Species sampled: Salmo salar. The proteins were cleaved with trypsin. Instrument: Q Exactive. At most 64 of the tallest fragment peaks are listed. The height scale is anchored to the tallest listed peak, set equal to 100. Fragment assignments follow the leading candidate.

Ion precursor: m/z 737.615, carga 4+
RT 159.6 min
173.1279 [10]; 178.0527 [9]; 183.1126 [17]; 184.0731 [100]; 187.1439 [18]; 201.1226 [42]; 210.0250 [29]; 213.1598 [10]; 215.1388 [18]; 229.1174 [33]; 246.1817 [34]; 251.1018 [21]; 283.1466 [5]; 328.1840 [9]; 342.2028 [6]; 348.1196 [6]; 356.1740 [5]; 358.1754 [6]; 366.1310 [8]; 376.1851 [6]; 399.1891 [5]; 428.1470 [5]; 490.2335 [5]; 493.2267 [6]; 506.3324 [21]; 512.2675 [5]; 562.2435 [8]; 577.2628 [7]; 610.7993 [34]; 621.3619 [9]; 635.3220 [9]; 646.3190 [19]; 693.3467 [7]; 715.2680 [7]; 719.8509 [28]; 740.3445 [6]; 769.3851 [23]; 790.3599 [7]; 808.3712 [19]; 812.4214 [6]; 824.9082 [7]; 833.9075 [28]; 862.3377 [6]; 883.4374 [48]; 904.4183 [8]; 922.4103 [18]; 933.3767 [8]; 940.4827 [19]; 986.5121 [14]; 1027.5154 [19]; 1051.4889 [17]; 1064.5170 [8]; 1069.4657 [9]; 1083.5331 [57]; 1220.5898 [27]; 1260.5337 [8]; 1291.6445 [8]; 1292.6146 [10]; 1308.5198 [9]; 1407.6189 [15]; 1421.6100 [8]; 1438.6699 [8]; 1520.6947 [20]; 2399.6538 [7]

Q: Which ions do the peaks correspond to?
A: 246.1817 y2, 506.3324 y4, 621.3619 y5, 1083.5331 y9, 1220.5898 y10, 610.7993 y10^2+, 646.3190 y11^2+, 719.8509 y12^2+, 769.3851 y13^2+, 833.9075 y14^2+, 883.4374 y15^2+, 215.1388 b2, 493.2267 b4, 693.3467 b6, 808.3712 b7, 922.4103 b8, 824.9082 y14-H2O^2+, 562.2435 b5-H2O, 790.3599 b7-H2O, 187.1439 a2, 173.1279 internal SL-CO, 183.1126 internal SL-H2O, 201.1226 internal SL, 213.1598 internal LV, 229.1174 internal LD, 251.1018 internal YS, 328.1840 internal VEV, 342.2028 internal LVE, 348.1196 internal DYS-H2O, 358.1754 internal EVF-H2O, 366.1310 internal DYS, 376.1851 internal EVF

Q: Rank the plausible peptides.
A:
1) LTDYSLDNFLVEVFAHGFEEDFIVK (prob. 0.99)